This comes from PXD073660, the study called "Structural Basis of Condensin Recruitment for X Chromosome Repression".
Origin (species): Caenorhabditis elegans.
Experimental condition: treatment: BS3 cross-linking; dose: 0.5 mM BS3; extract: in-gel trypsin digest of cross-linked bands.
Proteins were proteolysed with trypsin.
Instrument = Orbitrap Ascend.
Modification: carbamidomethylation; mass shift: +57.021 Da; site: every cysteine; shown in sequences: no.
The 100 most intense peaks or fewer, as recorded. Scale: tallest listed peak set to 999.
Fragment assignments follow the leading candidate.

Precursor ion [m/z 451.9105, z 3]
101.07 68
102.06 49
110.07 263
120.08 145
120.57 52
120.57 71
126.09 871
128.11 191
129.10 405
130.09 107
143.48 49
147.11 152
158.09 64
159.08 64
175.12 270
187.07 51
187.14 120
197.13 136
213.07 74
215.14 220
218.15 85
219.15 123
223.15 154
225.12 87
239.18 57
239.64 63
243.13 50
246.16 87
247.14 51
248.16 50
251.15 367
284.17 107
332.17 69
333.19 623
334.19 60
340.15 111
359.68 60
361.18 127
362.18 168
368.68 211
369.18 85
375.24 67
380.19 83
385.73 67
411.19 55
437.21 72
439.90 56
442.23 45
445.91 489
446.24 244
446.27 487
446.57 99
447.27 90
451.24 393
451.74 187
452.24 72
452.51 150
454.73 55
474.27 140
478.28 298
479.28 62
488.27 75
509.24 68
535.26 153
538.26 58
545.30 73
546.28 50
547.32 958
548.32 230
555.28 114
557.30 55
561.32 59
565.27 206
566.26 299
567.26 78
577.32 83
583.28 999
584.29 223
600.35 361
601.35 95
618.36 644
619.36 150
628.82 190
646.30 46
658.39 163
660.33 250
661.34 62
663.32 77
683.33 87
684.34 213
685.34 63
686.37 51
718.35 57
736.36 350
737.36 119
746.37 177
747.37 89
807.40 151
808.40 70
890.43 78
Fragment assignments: y1 +R = 175.12, y2 +A = 246.16, y3 +S = 333.19, y4 +L = 446.27, y5 +T = 547.32, y6 +A = 618.36, b2 +HL = 251.15, b3 +E = 380.19, b4 +G = 437.21, b5 +E = 566.26, b6 +K(ac) = 736.36, b6^2 = 368.68, b7 +A = 807.40, b8^2 +T = 454.73, y1-NH3 = 158.09, y6-H2O = 600.35, y7-H2O^2 = 385.73, b3-H2O = 362.18, b6-H2O = 718.35, b6-H2O^2 = 359.68, b8-H2O = 890.43, a2 = 223.15, a5 = 538.26, parent-H2O^3 = 445.91, int. SA = 159.08, int. EG = 187.07, int. TL-CO = 187.14, int. TL-H2O = 197.13, int. TL = 215.14, int. LE-H2O = 225.12, int. LE = 243.13, immonium E = 102.06, immonium H = 110.07, immonium K(ac)-NH3 = 126.09, y3 M+1 = 334.19, b6^2 M+1 = 369.18, parent-H2O^3 M+1 = 446.24, parent-H2O^3 M+2 = 446.57, y4 M+1 = 447.27, y5 M+1 = 548.32, b5 M+1 = 567.26, y6-H2O M+1 = 601.35, y6 M+1 = 619.36, b6 M+1 = 737.36, b7 M+1 = 808.40
Call: HLEGEK(ac)ATLSAR
Estimated confidence: 0.90
Chemical formula: C57H96N18O20
Calculated mass: 1352.7048 Da
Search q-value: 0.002
From protein: Mitotic chromosome and X-chromosome-associated protein mix-1 (mix-1, Q09591)
Location: 431-442
Protein's organism: Caenorhabditis elegans
Order not shown by the fragments: H1-L2